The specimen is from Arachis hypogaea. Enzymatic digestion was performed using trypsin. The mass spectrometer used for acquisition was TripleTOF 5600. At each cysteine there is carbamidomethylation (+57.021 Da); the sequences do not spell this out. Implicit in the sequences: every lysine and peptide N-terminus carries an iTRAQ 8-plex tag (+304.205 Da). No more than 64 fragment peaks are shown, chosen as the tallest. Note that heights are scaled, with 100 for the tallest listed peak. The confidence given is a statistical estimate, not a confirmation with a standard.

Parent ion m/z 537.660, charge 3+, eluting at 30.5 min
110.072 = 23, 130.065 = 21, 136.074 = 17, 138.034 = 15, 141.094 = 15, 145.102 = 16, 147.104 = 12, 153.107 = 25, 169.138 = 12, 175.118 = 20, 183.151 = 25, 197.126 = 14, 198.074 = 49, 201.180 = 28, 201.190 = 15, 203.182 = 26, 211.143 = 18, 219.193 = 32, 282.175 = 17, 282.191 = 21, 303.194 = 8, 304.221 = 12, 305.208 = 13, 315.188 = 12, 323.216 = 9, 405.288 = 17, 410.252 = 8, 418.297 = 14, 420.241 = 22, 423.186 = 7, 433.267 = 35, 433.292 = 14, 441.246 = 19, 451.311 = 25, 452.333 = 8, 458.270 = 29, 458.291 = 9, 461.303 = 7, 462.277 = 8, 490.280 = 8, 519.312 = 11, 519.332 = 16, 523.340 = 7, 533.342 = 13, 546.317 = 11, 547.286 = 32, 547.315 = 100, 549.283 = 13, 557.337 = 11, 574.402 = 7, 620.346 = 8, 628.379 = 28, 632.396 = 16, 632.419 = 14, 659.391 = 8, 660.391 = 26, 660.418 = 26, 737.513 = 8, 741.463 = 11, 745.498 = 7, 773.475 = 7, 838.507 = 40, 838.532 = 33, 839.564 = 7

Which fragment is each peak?
175.118 y1, 305.208 intact tag, 433.267 b1, 441.246 y4-NH3, 458.270 y4, 519.312 a2, 547.315 b2, 557.337 y5, 628.379 y6, 632.396 a3, 660.391 b3, 741.463 y7, 773.475 b4, 838.507 y8

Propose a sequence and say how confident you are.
{"QNLIPLAVPVSR": "90%"}

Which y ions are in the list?
y1, y4, y5, y6, y7 and y8.

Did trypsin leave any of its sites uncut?
No, none.

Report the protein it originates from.
Thioredoxin domain-containing protein (Ahy_B01g052327, A0A445APB3), residues 238 to 249; the same sequence is also encoded elsewhere (other genes: 1).

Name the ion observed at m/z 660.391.
The ion at m/z 660.391 is b3, corresponding to the first 3 residues (QNL), charge 1+.